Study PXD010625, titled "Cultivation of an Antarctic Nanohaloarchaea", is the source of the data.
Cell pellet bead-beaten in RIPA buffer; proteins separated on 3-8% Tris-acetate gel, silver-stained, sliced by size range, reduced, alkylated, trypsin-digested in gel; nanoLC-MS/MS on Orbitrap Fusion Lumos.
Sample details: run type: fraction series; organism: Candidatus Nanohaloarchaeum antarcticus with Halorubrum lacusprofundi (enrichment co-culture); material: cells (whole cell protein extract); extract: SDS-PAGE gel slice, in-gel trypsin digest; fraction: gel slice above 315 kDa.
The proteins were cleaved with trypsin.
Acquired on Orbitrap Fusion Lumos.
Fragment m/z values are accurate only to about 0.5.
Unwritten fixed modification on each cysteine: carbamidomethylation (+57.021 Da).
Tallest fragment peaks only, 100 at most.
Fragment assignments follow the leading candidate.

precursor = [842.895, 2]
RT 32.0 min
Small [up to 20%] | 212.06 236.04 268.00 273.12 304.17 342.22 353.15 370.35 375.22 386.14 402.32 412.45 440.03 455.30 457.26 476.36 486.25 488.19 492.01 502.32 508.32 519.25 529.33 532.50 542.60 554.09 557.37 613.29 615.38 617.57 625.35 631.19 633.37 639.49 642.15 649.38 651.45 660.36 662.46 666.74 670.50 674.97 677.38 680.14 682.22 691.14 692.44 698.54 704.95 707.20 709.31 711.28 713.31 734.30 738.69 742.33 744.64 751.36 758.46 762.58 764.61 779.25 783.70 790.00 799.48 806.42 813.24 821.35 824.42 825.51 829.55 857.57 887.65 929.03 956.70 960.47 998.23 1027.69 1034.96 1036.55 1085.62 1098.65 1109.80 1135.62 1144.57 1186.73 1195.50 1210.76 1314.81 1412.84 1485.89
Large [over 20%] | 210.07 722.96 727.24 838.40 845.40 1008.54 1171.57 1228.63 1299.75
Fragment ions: y2+ 304.17 | y5+ 633.37 | y7+ 845.40 | y8+ 1008.54 | y9+ 1171.57 | y10+ 1228.63 | y11+ 1299.75 | y12+ 1412.84 | y12++ 707.20 | b3+ 273.12 | b5+ 457.26 | b7+ 677.38 | y4-H2O+ 502.32 | y5-H2O+ 615.38 | b7-NH3+ 660.36 | a6+ 486.25 | a7+ 649.38
Assignment: GSQLAGYYPDLTDER, 99%
Modifications: none; Formula: C73H109N19O27; Calculated mass: 1683.7740 Da; Cleavages seen: 8 of 14; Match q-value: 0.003; Residues the ladder does not order: G1-Q3, P9-D10, L11-D13, E14-R15